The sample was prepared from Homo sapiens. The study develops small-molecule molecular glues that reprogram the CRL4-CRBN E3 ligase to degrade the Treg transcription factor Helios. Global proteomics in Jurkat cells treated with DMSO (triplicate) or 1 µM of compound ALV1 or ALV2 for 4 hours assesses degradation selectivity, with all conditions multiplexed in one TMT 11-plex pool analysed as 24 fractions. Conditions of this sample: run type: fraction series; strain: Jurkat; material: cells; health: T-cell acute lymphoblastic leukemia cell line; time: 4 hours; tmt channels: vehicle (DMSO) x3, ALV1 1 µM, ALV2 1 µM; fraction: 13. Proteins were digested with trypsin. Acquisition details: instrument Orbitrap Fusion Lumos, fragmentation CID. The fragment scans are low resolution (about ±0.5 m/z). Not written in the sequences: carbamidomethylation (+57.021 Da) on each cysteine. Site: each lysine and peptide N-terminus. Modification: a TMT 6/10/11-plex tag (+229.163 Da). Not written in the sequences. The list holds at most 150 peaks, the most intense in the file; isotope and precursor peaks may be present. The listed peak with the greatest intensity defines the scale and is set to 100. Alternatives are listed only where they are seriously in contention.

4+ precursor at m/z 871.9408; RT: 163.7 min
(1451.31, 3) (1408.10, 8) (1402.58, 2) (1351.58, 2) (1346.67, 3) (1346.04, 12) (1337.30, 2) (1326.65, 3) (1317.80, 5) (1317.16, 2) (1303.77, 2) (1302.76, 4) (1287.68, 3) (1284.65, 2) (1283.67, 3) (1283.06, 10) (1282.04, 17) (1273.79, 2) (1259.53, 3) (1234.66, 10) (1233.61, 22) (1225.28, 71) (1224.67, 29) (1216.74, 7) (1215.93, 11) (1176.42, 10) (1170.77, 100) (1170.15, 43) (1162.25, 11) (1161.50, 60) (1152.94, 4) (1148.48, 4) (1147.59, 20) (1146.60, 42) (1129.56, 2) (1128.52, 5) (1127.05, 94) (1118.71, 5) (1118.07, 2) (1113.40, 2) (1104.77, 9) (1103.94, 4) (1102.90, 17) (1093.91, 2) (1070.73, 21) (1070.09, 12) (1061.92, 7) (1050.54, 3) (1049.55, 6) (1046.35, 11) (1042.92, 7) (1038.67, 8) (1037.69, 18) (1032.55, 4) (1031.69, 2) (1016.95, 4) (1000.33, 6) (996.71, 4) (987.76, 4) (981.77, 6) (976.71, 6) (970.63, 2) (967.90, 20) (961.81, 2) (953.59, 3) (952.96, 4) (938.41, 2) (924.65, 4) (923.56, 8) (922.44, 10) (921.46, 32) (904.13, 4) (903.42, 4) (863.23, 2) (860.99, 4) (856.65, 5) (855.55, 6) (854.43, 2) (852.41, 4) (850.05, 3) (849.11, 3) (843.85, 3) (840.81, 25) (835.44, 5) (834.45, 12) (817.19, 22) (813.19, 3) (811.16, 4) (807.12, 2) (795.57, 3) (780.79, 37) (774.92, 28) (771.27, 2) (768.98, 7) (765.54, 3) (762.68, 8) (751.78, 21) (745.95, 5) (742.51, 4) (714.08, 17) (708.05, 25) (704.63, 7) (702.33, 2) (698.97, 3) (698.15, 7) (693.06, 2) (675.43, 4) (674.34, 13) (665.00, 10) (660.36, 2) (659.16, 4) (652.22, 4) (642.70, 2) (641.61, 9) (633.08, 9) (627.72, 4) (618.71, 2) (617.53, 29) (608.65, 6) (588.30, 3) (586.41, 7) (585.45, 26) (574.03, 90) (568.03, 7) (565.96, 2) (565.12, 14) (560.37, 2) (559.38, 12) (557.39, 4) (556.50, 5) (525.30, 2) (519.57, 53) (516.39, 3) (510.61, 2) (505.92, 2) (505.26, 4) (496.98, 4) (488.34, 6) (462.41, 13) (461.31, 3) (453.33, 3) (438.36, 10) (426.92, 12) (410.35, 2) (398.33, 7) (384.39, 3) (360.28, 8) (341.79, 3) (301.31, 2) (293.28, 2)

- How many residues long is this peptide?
  Residues: 29.

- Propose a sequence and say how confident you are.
  1) AHFPLGANPFLERPQSFISPQSCDAQGQR 99%

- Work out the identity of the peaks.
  [(301.31, "b1"), (360.28, "y3"), (426.92, "b6(2+)"), (438.36, "b2"), (462.41, "b7(2+)"), (488.34, "y4"), (519.57, "b8(2+)"), (559.38, "y5"), (560.37, "y5 13C"), (574.03, "y10(2+)"), (585.45, "b3"), (586.41, "b3 13C"), (617.53, "y11(2+)"), (641.61, "b10(2+)"), (665.00, "b16(3+) or y12-H2O(2+)"), (674.34, "y6"), (675.43, "y6 13C"), (714.08, "b17(3+)"), (751.78, "b18(3+)"), (780.79, "b19(3+)"), (795.57, "b5"), (817.19, "y21(3+)"), (834.45, "y7"), (835.44, "y7 13C"), (840.81, "b13(2+)"), (921.46, "y8"), (922.44, "y8 13C"), (967.90, "y26(3+)"), (996.71, "b16(2+)"), (1032.55, "y9-NH3"), (1037.69, "b8"), (1038.67, "b8 13C"), (1046.35, "y18(2+)"), (1049.55, "y9"), (1050.54, "y9 13C"), (1070.09, "b17(2+)"), (1102.90, "y19(2+)"), (1127.05, "b18(2+)"), (1146.60, "y10"), (1147.59, "y10 13C"), (1161.50, "b19-H2O(2+)"), (1170.15, "b19(2+)"), (1176.42, "y20(2+)"), (1224.67, "y21(2+)"), (1233.61, "y11"), (1234.66, "y11 13C"), (1282.04, "y22(2+)"), (1346.04, "y24(2+)"), (1346.67, "y12")]

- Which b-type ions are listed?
  b1, b2, b3, b5, b6, b7, b8, b10, b13, b16, b17, b18 and b19.

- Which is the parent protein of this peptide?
  Calpain-7 (CAPN7, Q9Y6W3), residues 175 to 203.

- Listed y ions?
  y3, y4, y5, y6, y7, y8, y9, y10, y11, y12, y18, y19, y20, y21, y22, y24 and y26.